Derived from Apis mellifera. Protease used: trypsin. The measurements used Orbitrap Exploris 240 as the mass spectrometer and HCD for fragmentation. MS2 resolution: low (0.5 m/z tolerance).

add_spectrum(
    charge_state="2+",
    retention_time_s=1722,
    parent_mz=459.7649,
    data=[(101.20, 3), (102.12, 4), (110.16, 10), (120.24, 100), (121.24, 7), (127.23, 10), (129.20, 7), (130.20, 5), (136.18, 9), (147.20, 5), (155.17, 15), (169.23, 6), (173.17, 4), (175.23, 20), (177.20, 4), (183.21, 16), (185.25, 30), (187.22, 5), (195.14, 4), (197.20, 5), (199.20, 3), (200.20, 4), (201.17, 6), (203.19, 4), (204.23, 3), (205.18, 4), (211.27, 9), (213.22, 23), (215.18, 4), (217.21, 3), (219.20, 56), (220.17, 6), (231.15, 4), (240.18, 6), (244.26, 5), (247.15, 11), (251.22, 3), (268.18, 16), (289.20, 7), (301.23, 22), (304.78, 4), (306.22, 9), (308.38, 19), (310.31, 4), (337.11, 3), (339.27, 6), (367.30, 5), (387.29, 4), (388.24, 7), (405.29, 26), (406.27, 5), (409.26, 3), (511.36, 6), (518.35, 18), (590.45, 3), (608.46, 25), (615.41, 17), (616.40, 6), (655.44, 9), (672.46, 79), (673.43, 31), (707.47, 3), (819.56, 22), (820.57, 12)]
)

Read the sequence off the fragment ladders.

The precursor has m/z 459.7649 and charge 2+, which gives a neutral mass of 917.515 Da.

Here is the y series, read from the C-terminus and starting from water plus a proton (19.018):
y1 175.23: +156.21 = R
y2 306.22: +130.99 = M
y3 405.29: +99.07 = V
y4 518.35: +113.06 = L/I
y5 615.41: +97.06 = P
y6 672.46: +57.05 = G
y7 819.56: +147.10 = F
Step from the final y ion to the whole peptide (MH+): 98.96 = V

VFGPIVMR, calculated mass 917.516 Da, is the peptide that was matched. The masses do not tell L from I, so that choice is not read from the ladders.

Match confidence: very high, 99%
Fragment matches: {"imm. F": 120.24, "y6": 672.46, "a2": 219.20, "y6 13C": 673.43, "y3": 405.29, "y7": 819.56, "y1": 175.23, "y5++": 308.38, "y4": 518.35, "y5": 615.41, "y7 13C": 820.57, "b2": 247.15, "y2": 306.22, "y6-NH3": 655.44, "y3-NH3": 388.24, "y2-NH3": 289.20, "y5 13C": 616.40, "y3 13C": 406.27, "y3-H2O": 387.29}